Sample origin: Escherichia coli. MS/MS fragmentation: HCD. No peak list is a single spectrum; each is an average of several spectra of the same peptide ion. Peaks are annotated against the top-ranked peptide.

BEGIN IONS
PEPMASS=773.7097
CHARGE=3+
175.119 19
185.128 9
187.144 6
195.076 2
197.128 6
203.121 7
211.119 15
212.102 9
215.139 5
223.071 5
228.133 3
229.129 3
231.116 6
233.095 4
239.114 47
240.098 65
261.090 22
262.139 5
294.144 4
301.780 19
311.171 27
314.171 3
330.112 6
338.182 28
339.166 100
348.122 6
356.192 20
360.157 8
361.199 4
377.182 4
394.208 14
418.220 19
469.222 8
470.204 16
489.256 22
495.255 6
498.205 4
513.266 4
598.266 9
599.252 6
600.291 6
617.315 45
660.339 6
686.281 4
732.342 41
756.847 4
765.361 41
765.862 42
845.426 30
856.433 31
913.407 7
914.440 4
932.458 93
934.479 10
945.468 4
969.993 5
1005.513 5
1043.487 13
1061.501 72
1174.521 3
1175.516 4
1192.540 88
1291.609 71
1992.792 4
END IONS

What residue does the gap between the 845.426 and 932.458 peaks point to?
The interval measures 87.032 and matches serine (S), residue mass 87.032.

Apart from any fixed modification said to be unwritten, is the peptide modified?
None to report.

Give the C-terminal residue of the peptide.
R, that is, arginine.

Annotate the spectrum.
mz,ion
175.119,y1
361.199,y2
418.220,y3
489.256,y4
617.315,y5
732.342,y6
845.426,y7
932.458,y8
1061.501,y9
1192.540,y10
1291.609,y11
600.291,y5-NH3
914.440,y8-H2O
1043.487,y9-H2O
1174.521,y10-H2O
1175.516,y10-NH3
765.361,y13-H2O++
185.128,AI internal
203.121,VM-CO internal
228.133,QV internal
231.116,VM internal
233.095,ME-CO internal
261.090,ME internal
314.171,AIE internal
330.112,MES-H2O internal
348.122,MES internal
356.192,QQV internal
360.157,VME internal
765.862,y13-H2O++ M+1

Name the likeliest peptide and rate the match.
TAIESNRQQVMESLDQAGWR, 0.95